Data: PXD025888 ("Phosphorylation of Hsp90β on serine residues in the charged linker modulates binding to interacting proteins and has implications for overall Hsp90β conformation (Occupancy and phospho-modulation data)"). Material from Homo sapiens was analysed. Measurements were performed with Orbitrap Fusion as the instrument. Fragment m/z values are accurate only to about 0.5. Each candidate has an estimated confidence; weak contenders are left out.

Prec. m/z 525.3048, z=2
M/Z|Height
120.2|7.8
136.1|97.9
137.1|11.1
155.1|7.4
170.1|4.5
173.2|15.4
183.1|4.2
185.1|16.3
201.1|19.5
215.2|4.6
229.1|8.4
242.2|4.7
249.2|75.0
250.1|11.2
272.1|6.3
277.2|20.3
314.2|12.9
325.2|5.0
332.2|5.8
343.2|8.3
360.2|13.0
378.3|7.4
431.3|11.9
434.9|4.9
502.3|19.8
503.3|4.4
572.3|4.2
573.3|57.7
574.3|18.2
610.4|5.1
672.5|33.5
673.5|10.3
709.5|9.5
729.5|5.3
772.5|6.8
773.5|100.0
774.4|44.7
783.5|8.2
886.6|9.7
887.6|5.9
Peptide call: YLTVAAVFR[Label:13C(6)15N(4)]
Match probability: 99%
Other candidates: -
Modified residues: a heavy SILAC label on R9
Molecular formula: C44[13C]6H78N8[15N]4O12
Theoretical neutral mass: 1048.5945 Da
Share of listed intensity explained: 66%
Residues the ladder does not order: none
Peak annotations: 185.1 is y1, 332.2 is y2, 431.3 is y3, 502.3 is y4, 573.3 is y5, 672.5 is y6, 773.5 is y7, 886.6 is y8, 277.2 is b2, 378.3 is b3, 314.2 is y2-H2O, 434.9 is y8-H2O++, 360.2 is b3-H2O, 249.2 is a2, 120.2 is F immonium, 503.3 is y4 iso1, 574.3 is y5 iso1, 673.5 is y6 iso1, 774.4 is y7 iso1, 887.6 is y8 iso1